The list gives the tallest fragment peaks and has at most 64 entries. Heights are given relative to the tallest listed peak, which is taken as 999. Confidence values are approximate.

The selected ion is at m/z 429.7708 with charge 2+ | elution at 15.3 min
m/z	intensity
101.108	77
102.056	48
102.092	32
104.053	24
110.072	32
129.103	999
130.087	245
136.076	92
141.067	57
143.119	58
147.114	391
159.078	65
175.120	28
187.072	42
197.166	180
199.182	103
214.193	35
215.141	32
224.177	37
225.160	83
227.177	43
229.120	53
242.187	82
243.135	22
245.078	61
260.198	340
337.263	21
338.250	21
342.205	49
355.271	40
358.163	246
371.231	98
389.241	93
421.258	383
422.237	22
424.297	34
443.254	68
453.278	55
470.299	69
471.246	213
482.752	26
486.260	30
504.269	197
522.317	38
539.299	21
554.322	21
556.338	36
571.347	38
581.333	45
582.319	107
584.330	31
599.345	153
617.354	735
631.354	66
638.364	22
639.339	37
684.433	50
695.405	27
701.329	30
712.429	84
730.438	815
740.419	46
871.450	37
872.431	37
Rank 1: KLLDEIK (very high, 99%)
Elemental formula: C39H71N9O12
Precursor mass error: +5.6 ppm
Stretches of unproven order: none
Ion assignments:
101.108	77	a1
102.056	48	immonium E
102.092	32	unknown
104.053	24	unknown
110.072	32	unknown
129.103	999	y1-H2O
130.087	245	y1-NH3
136.076	92	unknown
141.067	57	unknown
143.119	58	unknown
147.114	391	y1
159.078	65	unknown
175.120	28	unknown
187.072	42	unknown
197.166	180	unknown
199.182	103	internal LL-CO
214.193	35	a2
215.141	32	internal EI-CO
224.177	37	b2-H2O
225.160	83	b2-NH3
227.177	43	internal LL
229.120	53	internal LD
242.187	82	b2
243.135	22	internal EI
245.078	61	internal DE
260.198	340	y2
337.263	21	b3-H2O
338.250	21	unknown
342.205	49	internal LLD
355.271	40	b3
358.163	246	internal LDE
371.231	98	y3-H2O
389.241	93	y3
421.258	383	p-NH3²⁺
422.237	22	unknown
424.297	34	unknown
443.254	68	unknown
453.278	55	b4-NH3
470.299	69	b4
471.246	213	internal LLDE
482.752	26	unknown
486.260	30	y4-H2O
504.269	197	y4
522.317	38	unknown
539.299	21	unknown
554.322	21	unknown
556.338	36	unknown
571.347	38	a5
581.333	45	b5-H2O
582.319	107	b5-NH3
584.330	31	unknown
599.345	153	b5
617.354	735	y5
631.354	66	unknown
638.364	22	unknown
639.339	37	unknown
684.433	50	a6
695.405	27	b6-NH3
701.329	30	unknown
712.429	84	b6
730.438	815	y6
740.419	46	unknown
871.450	37	unknown
872.431	37	unknown

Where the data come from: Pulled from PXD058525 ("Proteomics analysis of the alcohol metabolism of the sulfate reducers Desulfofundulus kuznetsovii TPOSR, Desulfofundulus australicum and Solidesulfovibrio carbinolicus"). Experimental condition: material: cells; genotype: wild type; treatment: electron donor: ethanol; dose: 20 mM; medium: sulfate basal medium with cobalt and vitamin B12; time: mid-exponential phase. The proteins underwent trypsin digestion. How were the spectra acquired? On Orbitrap Exploris 480, using HCD.